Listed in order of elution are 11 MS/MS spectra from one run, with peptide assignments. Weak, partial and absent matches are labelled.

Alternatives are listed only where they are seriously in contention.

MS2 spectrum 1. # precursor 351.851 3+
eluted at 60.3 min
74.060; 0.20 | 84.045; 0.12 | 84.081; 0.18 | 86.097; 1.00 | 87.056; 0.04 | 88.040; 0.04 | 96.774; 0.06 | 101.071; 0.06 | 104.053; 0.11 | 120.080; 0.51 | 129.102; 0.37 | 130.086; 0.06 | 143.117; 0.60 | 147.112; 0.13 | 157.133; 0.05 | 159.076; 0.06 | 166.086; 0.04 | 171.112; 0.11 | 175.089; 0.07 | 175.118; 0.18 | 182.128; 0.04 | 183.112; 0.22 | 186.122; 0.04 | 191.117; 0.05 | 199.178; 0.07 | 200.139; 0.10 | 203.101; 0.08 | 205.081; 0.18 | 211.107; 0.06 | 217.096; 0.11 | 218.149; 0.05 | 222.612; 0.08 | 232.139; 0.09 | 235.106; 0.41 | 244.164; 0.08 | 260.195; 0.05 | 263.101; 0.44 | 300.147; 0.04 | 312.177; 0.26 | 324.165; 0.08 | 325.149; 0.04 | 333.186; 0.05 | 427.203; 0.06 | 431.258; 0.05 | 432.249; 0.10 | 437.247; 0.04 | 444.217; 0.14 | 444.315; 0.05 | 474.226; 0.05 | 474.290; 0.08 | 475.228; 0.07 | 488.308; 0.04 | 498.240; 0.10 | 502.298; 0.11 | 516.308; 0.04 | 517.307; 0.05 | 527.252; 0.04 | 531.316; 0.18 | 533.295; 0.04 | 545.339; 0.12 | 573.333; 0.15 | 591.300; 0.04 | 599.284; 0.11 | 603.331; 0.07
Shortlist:
#1 QVNLTADHR (very likely)
Ions assigned: {"86.097": "Imm-L/I", "312.177": "y2", "74.060": "Imm-T", "175.118": "y1", "84.045": "Imm-Q-NH3", "599.284": "y5", "200.139": "a2", "498.240": "y4", "324.165": "b3-H2O", "427.203": "y3", "101.071": "a1", "211.107": "b2-NH3", "325.149": "b3-NH3", "300.147": "y5²⁺", "437.247": "b4-H2O", "87.056": "Imm-N", "88.040": "Imm-D"}

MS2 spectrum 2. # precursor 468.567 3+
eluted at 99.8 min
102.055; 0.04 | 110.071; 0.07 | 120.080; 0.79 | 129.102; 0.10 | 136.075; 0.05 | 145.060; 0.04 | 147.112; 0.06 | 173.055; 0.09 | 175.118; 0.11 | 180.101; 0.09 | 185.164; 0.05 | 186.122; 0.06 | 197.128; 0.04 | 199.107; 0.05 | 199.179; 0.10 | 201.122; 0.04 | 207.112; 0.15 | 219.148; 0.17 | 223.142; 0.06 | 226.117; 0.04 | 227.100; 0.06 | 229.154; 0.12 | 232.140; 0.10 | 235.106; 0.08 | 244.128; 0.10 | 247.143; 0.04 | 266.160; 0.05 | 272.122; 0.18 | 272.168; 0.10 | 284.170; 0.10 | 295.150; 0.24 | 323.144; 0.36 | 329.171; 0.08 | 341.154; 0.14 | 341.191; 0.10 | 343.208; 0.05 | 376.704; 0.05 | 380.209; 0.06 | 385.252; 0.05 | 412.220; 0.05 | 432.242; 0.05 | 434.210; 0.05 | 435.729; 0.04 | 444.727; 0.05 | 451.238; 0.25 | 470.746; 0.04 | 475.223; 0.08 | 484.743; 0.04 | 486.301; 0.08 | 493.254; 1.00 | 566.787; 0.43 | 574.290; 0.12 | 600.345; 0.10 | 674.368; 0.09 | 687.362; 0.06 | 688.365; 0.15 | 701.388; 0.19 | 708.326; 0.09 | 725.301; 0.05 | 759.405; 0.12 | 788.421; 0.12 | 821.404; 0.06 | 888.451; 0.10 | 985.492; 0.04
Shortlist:
#1 DGVFPEK(cam)VNEGR (very likely)
Ions assigned: {"493.254": "y8²⁺", "120.080": "Imm-F", "566.787": "y9²⁺", "272.122": "b3", "219.148": "internal-VF-CO", "574.290": "y5", "759.405": "y6", "175.118": "y1", "888.451": "y7", "244.128": "a3", "232.140": "y2", "173.055": "b2", "475.223": "y4", "380.209": "y6²⁺", "227.100": "internal-PE", "444.727": "y7²⁺", "199.107": "internal-PE-CO", "102.055": "Imm-E", "247.143": "internal-VF", "985.492": "y8", "145.060": "a2", "484.743": "y8-NH3²⁺"}

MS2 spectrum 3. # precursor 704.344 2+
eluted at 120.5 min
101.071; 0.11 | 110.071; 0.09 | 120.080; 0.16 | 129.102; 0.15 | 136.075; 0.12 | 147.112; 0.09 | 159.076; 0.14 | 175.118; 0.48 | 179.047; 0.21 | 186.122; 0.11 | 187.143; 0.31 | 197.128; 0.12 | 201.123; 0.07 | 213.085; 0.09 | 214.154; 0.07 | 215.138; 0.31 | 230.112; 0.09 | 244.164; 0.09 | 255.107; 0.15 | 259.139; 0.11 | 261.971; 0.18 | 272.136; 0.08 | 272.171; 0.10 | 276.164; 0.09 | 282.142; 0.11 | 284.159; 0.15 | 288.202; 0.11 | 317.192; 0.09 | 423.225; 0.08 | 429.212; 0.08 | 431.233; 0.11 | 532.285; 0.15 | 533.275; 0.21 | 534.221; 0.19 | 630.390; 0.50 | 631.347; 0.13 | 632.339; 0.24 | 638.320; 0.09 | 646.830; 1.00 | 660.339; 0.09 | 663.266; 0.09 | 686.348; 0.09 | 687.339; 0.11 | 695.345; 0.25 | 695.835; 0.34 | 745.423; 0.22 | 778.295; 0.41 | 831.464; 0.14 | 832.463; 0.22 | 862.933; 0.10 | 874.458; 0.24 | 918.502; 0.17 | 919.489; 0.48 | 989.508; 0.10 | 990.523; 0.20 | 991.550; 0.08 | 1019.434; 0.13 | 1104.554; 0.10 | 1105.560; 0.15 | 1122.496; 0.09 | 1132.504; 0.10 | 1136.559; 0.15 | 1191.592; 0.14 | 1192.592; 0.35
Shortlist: none found

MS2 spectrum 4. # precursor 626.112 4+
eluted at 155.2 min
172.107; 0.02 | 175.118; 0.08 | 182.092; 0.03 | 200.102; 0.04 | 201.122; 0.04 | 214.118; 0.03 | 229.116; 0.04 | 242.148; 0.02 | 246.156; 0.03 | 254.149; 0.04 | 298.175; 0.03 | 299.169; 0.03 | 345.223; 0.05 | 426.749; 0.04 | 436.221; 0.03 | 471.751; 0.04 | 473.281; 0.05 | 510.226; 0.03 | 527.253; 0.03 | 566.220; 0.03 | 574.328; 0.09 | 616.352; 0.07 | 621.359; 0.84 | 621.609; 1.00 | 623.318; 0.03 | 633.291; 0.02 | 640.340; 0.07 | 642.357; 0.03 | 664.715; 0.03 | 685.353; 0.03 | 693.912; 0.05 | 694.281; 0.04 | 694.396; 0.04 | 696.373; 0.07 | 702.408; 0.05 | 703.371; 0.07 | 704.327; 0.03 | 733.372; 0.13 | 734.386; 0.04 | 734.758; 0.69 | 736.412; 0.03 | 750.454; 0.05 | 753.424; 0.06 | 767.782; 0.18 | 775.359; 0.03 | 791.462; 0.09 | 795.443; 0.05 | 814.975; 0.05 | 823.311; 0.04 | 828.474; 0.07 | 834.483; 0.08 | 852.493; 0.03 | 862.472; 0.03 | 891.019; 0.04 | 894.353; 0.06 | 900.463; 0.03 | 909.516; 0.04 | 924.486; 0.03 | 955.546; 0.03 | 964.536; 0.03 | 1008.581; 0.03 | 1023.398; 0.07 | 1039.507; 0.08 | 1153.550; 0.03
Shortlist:
#1 QAVPLLRPERPLVGTGLETQVAR picked at isotope +1 (likely)
Ions assigned: {"621.609": "precursor-NH3⁴⁺", "621.359": "precursor-H2O⁴⁺", "734.758": "y20³⁺", "767.782": "y21³⁺", "791.462": "y22³⁺", "574.328": "y5", "834.483": "b16-NH3²⁺", "175.118": "y1", "703.371": "y6", "702.408": "y19³⁺", "345.223": "y3", "473.281": "y4", "891.019": "b17-NH3²⁺", "200.102": "b2", "182.092": "b2-H2O", "299.169": "b3", "664.715": "y18³⁺", "955.546": "b18-NH3²⁺", "685.353": "y6-H2O", "246.156": "y2", "172.107": "a2"}

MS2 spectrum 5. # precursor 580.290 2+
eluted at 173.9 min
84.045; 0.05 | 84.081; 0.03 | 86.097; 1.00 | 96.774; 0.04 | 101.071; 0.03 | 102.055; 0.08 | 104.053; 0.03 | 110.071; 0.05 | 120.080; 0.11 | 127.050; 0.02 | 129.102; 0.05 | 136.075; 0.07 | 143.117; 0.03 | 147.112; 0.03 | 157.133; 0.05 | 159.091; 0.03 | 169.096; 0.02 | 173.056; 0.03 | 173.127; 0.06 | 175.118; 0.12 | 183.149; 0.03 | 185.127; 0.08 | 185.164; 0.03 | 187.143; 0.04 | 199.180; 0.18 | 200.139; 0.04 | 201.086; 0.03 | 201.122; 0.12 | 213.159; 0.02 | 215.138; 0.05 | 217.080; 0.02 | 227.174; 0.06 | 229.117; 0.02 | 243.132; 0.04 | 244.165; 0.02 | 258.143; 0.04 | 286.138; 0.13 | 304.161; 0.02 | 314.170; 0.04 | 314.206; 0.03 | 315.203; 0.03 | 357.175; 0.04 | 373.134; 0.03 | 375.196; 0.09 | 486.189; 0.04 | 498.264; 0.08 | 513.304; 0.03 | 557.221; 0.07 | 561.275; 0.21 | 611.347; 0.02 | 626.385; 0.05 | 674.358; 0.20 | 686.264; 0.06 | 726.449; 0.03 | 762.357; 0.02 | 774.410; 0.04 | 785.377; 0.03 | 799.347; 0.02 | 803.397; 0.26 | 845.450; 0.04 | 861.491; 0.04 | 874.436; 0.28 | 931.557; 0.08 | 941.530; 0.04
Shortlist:
#1 GDIAELWAQ(deam)R (near certain)
Ions assigned: {"86.097": "Imm-L/I", "874.436": "y7", "803.397": "y6", "561.275": "y4", "674.358": "y5", "286.138": "b3", "175.118": "y1", "201.122": "internal-DI-CO", "375.196": "y3", "102.055": "Imm-E", "185.127": "internal-IA", "84.045": "Imm-E-H2O", "215.138": "internal-EL-CO", "157.133": "internal-IA-CO", "314.170": "internal-IAE", "357.175": "b4", "258.143": "a3", "243.132": "internal-EL", "201.086": "internal-AE", "785.377": "b7", "159.091": "Imm-W", "173.056": "b2", "229.117": "internal-DI", "304.161": "y2"}

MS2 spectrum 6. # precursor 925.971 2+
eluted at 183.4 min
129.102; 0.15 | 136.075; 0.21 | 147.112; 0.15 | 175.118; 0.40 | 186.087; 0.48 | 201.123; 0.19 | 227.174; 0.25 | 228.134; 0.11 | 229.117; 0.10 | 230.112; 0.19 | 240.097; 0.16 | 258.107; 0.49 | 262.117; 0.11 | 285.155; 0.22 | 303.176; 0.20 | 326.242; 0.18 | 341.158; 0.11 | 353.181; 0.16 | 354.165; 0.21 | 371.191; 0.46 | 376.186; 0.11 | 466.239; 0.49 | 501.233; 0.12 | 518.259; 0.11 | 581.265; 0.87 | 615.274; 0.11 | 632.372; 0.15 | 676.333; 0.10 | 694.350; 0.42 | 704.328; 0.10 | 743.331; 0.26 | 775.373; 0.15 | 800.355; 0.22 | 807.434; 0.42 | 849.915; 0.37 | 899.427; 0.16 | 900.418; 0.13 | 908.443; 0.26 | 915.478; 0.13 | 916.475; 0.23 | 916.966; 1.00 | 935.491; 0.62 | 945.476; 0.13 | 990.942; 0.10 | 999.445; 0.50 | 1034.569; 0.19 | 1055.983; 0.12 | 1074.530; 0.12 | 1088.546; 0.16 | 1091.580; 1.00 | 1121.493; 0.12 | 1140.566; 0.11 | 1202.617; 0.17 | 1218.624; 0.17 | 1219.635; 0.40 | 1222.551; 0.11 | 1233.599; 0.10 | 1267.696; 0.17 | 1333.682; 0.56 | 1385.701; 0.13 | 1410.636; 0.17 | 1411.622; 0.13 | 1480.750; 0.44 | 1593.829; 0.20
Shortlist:
#1 M(ox)SKTPLTEAVAAADSQGR picked at isotope +2 (toss-up)
Ions assigned: {"175.118": "y1", "775.373": "y8", "945.476": "y10", "1385.701": "y14", "1074.530": "b10", "615.274": "y6-H2O", "704.328": "y7"}

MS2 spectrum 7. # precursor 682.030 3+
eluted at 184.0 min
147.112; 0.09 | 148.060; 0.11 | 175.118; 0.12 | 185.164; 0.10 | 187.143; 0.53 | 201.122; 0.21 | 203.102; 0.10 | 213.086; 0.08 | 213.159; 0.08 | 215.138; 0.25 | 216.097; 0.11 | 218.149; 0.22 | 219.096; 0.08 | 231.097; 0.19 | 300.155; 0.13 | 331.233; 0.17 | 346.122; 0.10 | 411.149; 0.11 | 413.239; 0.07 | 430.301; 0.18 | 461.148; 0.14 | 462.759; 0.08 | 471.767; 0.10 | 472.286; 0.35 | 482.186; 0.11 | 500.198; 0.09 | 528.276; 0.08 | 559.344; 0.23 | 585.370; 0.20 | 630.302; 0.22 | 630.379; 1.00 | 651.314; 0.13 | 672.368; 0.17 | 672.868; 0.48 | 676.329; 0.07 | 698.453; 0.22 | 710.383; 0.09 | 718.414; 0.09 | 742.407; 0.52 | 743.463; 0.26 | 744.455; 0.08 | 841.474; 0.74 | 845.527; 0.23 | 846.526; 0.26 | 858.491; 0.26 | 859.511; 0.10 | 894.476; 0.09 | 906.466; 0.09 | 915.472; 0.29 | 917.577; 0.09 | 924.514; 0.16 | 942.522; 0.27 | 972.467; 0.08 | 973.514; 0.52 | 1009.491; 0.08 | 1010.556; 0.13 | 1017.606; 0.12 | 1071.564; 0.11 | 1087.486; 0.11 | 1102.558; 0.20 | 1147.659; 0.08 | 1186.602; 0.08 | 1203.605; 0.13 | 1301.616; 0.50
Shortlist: no reliable match

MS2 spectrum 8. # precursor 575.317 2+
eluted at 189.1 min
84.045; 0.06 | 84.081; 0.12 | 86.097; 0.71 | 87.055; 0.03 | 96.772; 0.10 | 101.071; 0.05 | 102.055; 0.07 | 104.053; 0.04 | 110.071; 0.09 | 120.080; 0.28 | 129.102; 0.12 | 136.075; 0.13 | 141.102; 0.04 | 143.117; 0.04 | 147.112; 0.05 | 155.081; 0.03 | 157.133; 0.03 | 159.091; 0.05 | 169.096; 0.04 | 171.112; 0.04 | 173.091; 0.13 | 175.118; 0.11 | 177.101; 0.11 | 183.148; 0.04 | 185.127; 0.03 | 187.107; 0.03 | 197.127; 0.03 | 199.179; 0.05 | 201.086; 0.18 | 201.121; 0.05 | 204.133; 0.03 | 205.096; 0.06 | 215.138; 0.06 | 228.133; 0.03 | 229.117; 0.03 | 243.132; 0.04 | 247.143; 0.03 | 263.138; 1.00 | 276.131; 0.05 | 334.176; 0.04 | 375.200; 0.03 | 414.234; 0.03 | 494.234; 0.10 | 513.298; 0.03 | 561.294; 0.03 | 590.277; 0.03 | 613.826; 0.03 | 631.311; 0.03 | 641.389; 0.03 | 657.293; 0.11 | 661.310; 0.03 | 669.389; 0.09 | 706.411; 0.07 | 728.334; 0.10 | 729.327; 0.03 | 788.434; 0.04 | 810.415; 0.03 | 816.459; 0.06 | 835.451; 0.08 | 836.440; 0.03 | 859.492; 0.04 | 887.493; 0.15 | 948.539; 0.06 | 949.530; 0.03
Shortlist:
#1 AEIEFDALLK picked at isotope +1 (likely)
Ions assigned: {"86.097": "Imm-L/I", "120.080": "Imm-F", "201.086": "b2", "173.091": "a2", "84.081": "Imm-K-NH3", "129.102": "y1-H2O", "835.451": "y7", "102.055": "Imm-E", "706.411": "y6", "84.045": "Imm-E-H2O", "948.539": "y8", "147.112": "y1", "590.277": "b5"}

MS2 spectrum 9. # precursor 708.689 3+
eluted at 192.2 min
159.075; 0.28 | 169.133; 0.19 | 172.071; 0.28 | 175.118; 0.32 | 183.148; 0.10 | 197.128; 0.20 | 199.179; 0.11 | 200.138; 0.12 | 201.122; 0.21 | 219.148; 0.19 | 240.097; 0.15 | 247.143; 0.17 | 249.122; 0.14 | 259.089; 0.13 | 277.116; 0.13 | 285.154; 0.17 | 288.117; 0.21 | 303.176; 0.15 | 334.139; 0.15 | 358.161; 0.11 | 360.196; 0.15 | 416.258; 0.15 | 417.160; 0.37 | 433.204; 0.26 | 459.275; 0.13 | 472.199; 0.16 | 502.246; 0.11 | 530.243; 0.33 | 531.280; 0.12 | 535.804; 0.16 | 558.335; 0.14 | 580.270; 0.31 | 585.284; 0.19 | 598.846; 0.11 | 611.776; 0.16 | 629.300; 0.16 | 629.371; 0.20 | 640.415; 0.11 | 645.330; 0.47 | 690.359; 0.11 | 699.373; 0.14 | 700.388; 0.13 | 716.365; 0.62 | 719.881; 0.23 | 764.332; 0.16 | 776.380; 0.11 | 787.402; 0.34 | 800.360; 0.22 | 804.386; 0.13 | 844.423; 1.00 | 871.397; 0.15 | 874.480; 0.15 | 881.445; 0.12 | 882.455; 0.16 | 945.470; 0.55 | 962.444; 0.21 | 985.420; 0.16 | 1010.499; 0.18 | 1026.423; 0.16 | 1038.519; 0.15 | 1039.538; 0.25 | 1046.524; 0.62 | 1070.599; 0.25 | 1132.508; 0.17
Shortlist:
#1 SAEEIVFGKVTTGASN(deam)DLQR picked at isotope +1 (very likely)
Ions assigned: {"417.160": "b4", "530.243": "b5", "175.118": "y1", "159.075": "b2", "962.444": "y9", "288.117": "b3", "303.176": "y2", "416.258": "y3", "804.386": "y7", "531.280": "y4", "776.380": "b7", "502.246": "a5"}

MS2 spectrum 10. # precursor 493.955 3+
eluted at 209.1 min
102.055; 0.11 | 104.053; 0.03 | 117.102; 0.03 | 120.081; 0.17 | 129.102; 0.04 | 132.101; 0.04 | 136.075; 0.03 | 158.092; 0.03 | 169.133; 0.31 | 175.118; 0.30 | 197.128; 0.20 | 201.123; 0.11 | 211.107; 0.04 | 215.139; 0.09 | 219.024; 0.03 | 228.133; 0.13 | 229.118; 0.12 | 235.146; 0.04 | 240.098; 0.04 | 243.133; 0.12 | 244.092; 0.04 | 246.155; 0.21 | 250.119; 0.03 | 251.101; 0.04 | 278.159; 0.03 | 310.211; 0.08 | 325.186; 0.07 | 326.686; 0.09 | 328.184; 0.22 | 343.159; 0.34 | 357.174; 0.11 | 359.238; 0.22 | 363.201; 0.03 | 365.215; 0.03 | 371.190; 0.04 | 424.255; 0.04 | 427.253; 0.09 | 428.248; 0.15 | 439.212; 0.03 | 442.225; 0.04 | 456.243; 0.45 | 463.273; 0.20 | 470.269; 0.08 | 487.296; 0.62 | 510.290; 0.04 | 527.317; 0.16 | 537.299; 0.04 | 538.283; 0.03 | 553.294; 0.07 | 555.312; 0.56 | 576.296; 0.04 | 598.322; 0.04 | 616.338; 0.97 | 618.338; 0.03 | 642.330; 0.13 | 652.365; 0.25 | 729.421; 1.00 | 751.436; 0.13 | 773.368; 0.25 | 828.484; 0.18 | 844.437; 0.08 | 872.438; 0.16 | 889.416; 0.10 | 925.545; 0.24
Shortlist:
#1 VQDLVPVLEQIAR (near certain)
Ions assigned: {"729.421": "y6", "616.338": "y5", "487.296": "y4", "555.312": "b5", "456.243": "b4", "343.159": "b3", "169.133": "internal-VP-CO", "175.118": "y1", "652.365": "b6", "925.545": "y8", "359.238": "y3", "328.184": "internal-DLV", "246.155": "y2", "197.128": "internal-VP", "463.273": "y8²⁺", "828.484": "y7", "527.317": "a5", "428.248": "a4", "751.436": "b7", "228.133": "b2", "229.118": "internal-DL", "243.133": "internal-LE", "102.055": "Imm-E", "357.174": "internal-QDL", "201.123": "internal-DL-CO", "215.139": "internal-LE-CO", "310.211": "internal-LVP", "470.269": "y4-NH3", "371.190": "internal-LEQ", "537.299": "b5-H2O", "244.092": "internal-QD", "442.225": "internal-EQIA", "211.107": "b2-NH3", "598.322": "y5-H2O", "365.215": "y6²⁺", "439.212": "b4-NH3", "538.283": "b5-NH3", "158.092": "y1-NH3"}

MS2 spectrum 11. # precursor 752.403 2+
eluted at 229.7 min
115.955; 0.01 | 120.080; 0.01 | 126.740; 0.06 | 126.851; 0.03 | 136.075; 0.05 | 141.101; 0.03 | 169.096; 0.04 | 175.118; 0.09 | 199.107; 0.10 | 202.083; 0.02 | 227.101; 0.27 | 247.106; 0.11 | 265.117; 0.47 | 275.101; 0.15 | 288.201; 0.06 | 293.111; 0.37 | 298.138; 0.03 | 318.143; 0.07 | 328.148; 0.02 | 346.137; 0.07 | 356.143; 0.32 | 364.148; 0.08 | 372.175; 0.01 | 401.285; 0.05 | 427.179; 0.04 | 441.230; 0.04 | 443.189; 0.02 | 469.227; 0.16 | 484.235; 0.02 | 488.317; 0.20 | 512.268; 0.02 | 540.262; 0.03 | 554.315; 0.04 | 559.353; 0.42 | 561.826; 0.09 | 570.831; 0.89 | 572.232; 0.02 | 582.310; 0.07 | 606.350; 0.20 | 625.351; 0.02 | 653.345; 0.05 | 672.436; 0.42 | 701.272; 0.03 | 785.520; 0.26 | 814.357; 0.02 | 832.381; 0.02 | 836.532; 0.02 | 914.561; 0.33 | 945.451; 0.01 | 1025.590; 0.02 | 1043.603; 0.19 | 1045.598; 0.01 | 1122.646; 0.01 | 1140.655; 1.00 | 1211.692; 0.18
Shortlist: not identified

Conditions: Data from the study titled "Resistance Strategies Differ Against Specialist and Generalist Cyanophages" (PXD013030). Conditions of this sample: organism: Synechococcus; treatment: cyanophage infection. Protein digestion was performed with trypsin. Instrument used: Q Exactive. Fragmentation used: HCD.